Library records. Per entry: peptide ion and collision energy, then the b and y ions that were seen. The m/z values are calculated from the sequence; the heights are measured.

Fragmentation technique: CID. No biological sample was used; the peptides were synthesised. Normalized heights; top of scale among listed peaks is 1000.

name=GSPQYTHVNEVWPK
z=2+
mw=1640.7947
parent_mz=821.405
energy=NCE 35
                  m/z    Relative intensity            Annotation
=================================================================
              244.166                    60                    y2
              430.245                   110                    y3
              529.313                    70                    y4
              533.235                    30                    b5
              634.283                    30                    b6
              636.822                    30                 y10^2
              658.356                    30                    y5
              699.826                    10                 b12^2
              700.852                    10                 y11^2
              748.352                    30                 b13^2
              749.378                  1000                 y12^2
              771.342                    50                    b7
              772.399                   130                    y6
              792.894                    20                 y13^2
              870.410                    80                    b8
              871.467                   130                    y7
              984.453                    20                    b9
             1008.526                   170                    y8
             1109.574                   180                    y9
             1113.496                    80                   b10
             1212.564                   160                   b11
             1272.637                   110                   y10
             1398.644                   300                   b12
             1400.696                    40                   y11
$$$$

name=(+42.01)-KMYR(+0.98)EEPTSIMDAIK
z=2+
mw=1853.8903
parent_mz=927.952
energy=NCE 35
                  m/z    Relative intensity            Annotation
=================================================================
              331.234                    20                    y3
              389.212                    20                  y7^2
              446.261                    70                    y4
              465.217                   130                    b3
              539.747                    20                  b8^2
              577.301                    70                    y5
              583.263                    40                  b9^2
              622.302                    10                    b4
              690.385                    70                    y6
              695.848                    30                 y12^2
              705.326                    10                 b11^2
              751.344                    60                    b5
              762.839                   170                 b12^2
              777.417                   180                    y7
              842.900                   180                 y14^2
              854.900                    30                 b14^2
              878.465                    70                    y8
              880.387                   160                    b6
              975.518                   560                    y9
              977.440                    40                    b7
             1078.487                    40                    b8
             1104.561                   390                   y10
             1165.519                    40                    b9
             1233.603                  1000                   y11
             1278.604                    40                   b10
             1524.671                    50                   b12
             1553.752                    60                   y13
             1595.708                    20                   b13
             1684.792                    70                   y14
             1708.792                    30                   b14
$$$$

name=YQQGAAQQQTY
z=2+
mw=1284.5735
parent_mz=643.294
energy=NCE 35
                  m/z    Relative intensity            Annotation
=================================================================
              283.129                   355                    y2
              292.129                   194                    b2
              411.187                   226                    y3
              420.188                   290                    b3
              477.209                    97                    b4
              539.246                   709                    y4
              548.246                   903                    b5
              619.283                   839                    b6
              667.305                   774                    y5
              738.342                  1000                    y6
              747.342                   774                    b7
              809.379                    97                    y7
              866.400                   387                    y8
              875.401                   387                    b8
             1003.459                   516                    b9
             1104.507                   194                   b10
$$$$

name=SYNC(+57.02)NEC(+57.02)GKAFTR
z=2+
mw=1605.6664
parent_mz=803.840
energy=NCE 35
                  m/z    Relative intensity            Annotation
=================================================================
              276.167                   186                    y2
              365.146                    47                    b3
              423.235                   349                    y3
              484.735                    93                  y8^2
              494.272                   860                    y4
              525.176                    93                    b4
              541.756                   186                  y9^2
              557.208                   442                  b9^2
              621.771                   349                 y10^2
              622.367                   349                    y5
              639.219                   372                    b5
              666.261                    47                 b11^2
              678.793                  1000                 y11^2
              679.389                   791                    y6
              716.785                   233                 b12^2
              760.324                   512                 y12^2
              768.262                   535                    b6
              839.419                   512                    y7
              928.292                    23                    b7
              968.462                   465                    y8
             1082.505                   349                    y9
             1113.409                   186                    b9
             1184.446                   163                   b10
             1242.535                   163                   y10
             1331.514                   116                   b11
             1356.578                    93                   y11
             1432.562                   163                   b12
$$$$

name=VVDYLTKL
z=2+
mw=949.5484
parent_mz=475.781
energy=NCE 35
                  m/z    Relative intensity            Annotation
=================================================================
              199.144                   270                    b2
              260.197                   100                    y2
              314.171                   110                    b3
              361.245                   110                    y3
              410.234                   620                  b7^2
              426.247                    10                  y7^2
              590.318                   110                    b5
              637.392                   100                    y5
              691.366                   290                    b6
              752.419                  1000                    y6
              819.461                   510                    b7
              851.487                    50                    y7
$$$$

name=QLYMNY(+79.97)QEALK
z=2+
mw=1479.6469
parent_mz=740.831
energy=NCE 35
                  m/z    Relative intensity            Annotation
=================================================================
              242.150                    40                    b2
              260.197                    50                    y2
              331.234                    80                    y3
              405.213                   110                    b3
              460.277                    90                    y4
              473.208                    20                  y7^2
              536.254                    20                    b4
              538.728                   710                  y8^2
              588.335                   160                    y5
              620.259                  1000                  y9^2
              650.297                    10                    b5
              676.801                    30                 y10^2
              831.365                   350                    y6
              893.326                    10                    b6
              945.408                   730                    y7
             1076.448                   380                    y8
             1221.465                    10                    b9
             1239.512                   240                    y9
             1334.549                    20                   b10
$$$$

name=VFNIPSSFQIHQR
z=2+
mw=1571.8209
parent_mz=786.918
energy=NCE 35
                  m/z    Relative intensity            Annotation
=================================================================
              247.144                    20                    b2
              303.178                    10                    y2
              361.187                   160                    b3
              440.236                    60                    y3
              474.271                    60                    b4
              550.286                   120                  y9^2
              553.320                    20                    y4
              606.828                    50                 y10^2
              663.849                    60                 y11^2
              681.379                    90                    y5
              737.383                    30                 y12^2
              745.388                    20                    b7
              828.448                    30                    y6
              892.456                    20                    b8
              915.480                    20                    y7
             1002.512                    40                    y8
             1099.564                  1000                    y9
             1133.599                    20                   b10
             1212.648                    20                   y10
             1270.658                    30                   b11
             1398.716                    20                   b12
$$$$